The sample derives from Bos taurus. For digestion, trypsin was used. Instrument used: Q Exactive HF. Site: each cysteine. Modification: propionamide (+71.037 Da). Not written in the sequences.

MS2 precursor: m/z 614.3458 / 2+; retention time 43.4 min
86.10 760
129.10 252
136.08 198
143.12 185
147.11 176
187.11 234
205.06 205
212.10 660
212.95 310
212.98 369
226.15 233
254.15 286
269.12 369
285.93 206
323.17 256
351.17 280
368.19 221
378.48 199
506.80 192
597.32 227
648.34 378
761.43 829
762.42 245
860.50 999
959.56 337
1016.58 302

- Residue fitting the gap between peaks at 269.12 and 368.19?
  The step is 99.07; valine (V) has residue mass 99.07 and matches it.

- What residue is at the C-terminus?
  Arginine (R).

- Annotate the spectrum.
  y5 (648.34), y6 (761.43), y7 (860.50), y8 (959.56), b2 (212.10), b3 (269.12), b4 (368.19), b4-17 (351.17), internal-PGV (254.15), L/I immonium (86.10), Y immonium (136.08)

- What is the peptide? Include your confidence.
  NPGVVIYVNPR
ID confidence: confident, 99%

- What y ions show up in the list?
  y5, y6, y7 and y8.

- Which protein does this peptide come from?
  Large ribosomal subunit protein mL43 (MRPL43, Q95KE5), residues 58 to 68.

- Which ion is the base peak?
  The peak at m/z 860.50 comes from y7, that is, the last 7 residues (VIYVNPR), charge 1+.

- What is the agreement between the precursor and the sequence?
  The deviation from the calculated m/z of 614.3459 is -0.1 ppm.